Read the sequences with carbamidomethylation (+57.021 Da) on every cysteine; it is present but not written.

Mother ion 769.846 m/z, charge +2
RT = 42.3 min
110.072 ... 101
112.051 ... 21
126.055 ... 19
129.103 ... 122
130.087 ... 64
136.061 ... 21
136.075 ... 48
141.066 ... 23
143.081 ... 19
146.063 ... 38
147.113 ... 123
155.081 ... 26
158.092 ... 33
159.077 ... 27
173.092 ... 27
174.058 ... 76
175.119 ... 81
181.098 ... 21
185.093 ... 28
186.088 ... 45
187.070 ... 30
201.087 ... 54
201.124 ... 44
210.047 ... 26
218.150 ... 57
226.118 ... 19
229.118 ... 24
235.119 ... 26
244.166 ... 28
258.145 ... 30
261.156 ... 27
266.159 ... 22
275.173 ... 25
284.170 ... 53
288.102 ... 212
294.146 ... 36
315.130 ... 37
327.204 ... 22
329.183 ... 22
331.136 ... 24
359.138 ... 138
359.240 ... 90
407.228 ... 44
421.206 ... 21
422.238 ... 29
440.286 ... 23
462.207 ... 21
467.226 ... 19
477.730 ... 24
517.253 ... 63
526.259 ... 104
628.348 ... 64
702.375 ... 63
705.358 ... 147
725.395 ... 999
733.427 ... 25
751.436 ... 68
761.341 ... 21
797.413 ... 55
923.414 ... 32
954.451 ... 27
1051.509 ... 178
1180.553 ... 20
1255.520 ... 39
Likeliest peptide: (ac)-MNAEPHDFRDHK (confidence 99%)
Theoretical neutral mass: 1537.6732 Da; Matched intensity: 37%; Bond coverage: 8 of 11; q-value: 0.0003; Source protein: HIG1 domain-containing protein (CELE_T20D3.6, O01257); Measured neutral mass: 1537.677 Da; Order taken from the database: H6-D7, F8-D10
Interpreted peaks: Imm-H (110.072); y1-H2O (129.103); y1-NH3 (130.087); a1 (146.063); y1 (147.113); b1 (174.058); y2-H2O (266.159); y2 (284.170); b2 (288.102); internal NAE (315.130); b3 (359.138); y7 2+ (477.730); y8-H2O 2+ (517.253); y8 2+ (526.259); y5 (702.375); precursor-NH3 2+ (761.341); y7 (954.451); y8 (1051.509); y9 (1180.553); b10 (1255.520)

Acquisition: The study covers Caenorhabditis elegans and Homo sapiens. Proteolysis was carried out with trypsin. Acquisition: HCD on Q Exactive HF.